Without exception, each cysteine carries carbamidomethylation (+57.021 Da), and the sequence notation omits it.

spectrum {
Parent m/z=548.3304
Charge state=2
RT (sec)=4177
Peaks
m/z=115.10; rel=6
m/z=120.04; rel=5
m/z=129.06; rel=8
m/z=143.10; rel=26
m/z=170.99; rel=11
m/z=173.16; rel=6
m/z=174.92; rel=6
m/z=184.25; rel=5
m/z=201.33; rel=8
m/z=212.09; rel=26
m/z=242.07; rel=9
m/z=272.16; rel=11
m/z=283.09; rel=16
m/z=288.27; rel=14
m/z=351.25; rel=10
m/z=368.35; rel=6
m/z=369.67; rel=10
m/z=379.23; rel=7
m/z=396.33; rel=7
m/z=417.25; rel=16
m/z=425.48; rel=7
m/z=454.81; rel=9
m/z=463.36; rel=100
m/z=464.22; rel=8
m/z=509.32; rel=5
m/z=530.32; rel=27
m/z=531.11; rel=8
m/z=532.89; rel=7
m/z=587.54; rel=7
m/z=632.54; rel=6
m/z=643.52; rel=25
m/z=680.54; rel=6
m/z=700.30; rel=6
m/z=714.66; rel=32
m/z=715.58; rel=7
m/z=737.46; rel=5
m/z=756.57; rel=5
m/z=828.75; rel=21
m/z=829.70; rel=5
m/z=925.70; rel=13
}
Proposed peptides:
* GLPNALIEIR (0.99)
Modifications: none | Calculated mass: 1094.6448 Da | Matched intensity: 57% | Bond coverage: 7 of 9
Peak annotations:
- y2 +IR, 288.27
- y3 +E, 417.25
- y4 +I, 530.32
- y5 +L, 643.52
- y6 +A, 714.66
- y7 +N, 828.75
- y8 +P, 925.70
- y8++, 463.36
- b2 +GL, 170.99
- a2, 143.10
- y6 13C, 715.58
- y7 13C, 829.70

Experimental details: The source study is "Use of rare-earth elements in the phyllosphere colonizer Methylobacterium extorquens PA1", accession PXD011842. The sample is from Methylorubrum extorquens PA1. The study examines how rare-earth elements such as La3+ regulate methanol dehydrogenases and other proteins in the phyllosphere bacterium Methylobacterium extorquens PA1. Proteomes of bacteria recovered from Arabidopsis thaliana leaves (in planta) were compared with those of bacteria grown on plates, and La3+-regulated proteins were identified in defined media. Conditions of this sample: strain: PA1; material: bacterial cells. The digest was prepared with trypsin. Recorded with HCD fragmentation (instrument: Orbitrap Fusion). Fragments were measured at unit resolution, so match them within 0.5 m/z.